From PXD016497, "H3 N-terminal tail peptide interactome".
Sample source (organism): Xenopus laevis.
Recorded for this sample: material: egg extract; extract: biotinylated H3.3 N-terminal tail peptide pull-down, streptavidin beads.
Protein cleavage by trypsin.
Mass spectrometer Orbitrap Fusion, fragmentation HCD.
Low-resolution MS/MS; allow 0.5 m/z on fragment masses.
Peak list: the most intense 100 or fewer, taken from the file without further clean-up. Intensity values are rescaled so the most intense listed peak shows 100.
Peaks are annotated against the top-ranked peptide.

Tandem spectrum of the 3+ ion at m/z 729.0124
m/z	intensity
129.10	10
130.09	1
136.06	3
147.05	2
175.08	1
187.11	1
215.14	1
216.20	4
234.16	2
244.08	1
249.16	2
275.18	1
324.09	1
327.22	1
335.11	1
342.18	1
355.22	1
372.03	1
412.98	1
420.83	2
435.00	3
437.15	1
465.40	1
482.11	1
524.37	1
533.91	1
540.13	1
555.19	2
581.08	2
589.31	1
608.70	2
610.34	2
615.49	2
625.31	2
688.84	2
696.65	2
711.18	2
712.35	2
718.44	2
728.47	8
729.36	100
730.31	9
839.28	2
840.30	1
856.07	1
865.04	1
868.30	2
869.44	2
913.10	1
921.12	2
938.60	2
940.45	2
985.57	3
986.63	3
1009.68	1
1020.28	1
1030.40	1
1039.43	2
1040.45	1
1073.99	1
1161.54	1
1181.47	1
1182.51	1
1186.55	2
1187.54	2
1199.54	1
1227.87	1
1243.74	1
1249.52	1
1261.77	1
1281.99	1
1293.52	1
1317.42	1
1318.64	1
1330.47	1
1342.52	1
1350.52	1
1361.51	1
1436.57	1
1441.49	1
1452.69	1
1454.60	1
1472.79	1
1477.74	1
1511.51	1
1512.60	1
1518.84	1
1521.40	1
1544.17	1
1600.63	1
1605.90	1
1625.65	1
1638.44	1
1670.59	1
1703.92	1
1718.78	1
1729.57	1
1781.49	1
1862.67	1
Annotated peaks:
y1 +K: 147.05
y2 +S: 234.16
y3 +T: 335.11
y4 +F: 482.11
y5 +Q: 610.34
y7 +ND: 839.28
y8 +V: 938.60
y9 +T: 1039.43
y10 +F: 1186.55
y11 +M: 1317.42
y12 +H: 1454.60
y13 +G: 1511.51
y14^3+ +S: 533.91
y16^2+ +IE: 921.12
y17^2+ +E: 985.57
b2 +SK: 216.20
b8: 868.30
b8^2+: 435.00
b18^2+: 1020.28
y1-18: 129.10
y12-18: 1436.57
b3-18: 327.22
b11-18^2+: 615.49
y7 iso1: 840.30
y10 iso1: 1187.54
Candidates:
1) SKEIESGHMFTVNDQFTSK (confidence 99%)
Modified residues: none
Elemental formula: C94H145N25O33S
Calculated monoisotopic mass: 2184.0157 Da
Error: -0.2 ppm
Share of listed intensity explained: 21%
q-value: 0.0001
Stretches of unproven order: S1-K2, I4-E5, N13-D14